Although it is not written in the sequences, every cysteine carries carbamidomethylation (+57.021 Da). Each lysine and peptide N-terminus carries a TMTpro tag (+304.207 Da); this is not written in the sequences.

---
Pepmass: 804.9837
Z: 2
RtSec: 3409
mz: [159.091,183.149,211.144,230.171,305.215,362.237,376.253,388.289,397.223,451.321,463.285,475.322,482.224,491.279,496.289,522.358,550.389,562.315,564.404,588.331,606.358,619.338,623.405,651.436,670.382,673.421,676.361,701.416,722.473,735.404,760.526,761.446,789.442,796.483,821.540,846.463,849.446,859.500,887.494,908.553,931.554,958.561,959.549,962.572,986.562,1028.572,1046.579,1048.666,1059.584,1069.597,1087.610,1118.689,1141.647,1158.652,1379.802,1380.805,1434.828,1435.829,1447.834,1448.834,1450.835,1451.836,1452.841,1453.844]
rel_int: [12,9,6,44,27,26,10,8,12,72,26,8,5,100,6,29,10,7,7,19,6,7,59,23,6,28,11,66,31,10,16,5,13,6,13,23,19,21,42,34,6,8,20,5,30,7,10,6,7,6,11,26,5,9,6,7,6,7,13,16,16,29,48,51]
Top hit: GEPIWVTAK - very high, 99%
Modified residues: only the fixed ones
Elemental formula: C63[13C]14H123N13[15N]4O19
Mass error: -0.2 ppm
Matched intensity: 57%
Cleavages seen: 8 of 8
Protein match: Ectonucleotide pyrophosphatase/phosphodiesterase family member 1 (ENPP1, P22413)
Location: 303-311
Observed mass: 1607.953 Da
Order not shown by the fragments: none
Peak assignments:
y1: 451.321
y2: 522.358
y3: 623.405
y4: 722.473
y5: 908.553
y7: 1118.689
b1: 362.237
b2: 491.279
b3: 588.331
b4: 701.416
b5: 887.494
b6: 986.562
b7: 1087.610
b8: 1158.652
b7-H2O: 1069.597
a2: 463.285
a4: 673.421
a5: 859.500
internal-PI-CO: 183.149
internal-PI: 211.144
internal-PIW: 397.223
internal-PIWV: 496.289
immonium W: 159.091
intact tag: 305.215

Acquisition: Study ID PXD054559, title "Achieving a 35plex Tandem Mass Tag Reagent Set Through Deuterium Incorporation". Sample: Homo sapiens. Recorded for this sample: material: cells. The proteins were cleaved with trypsin. Fragmentation was done with HCD.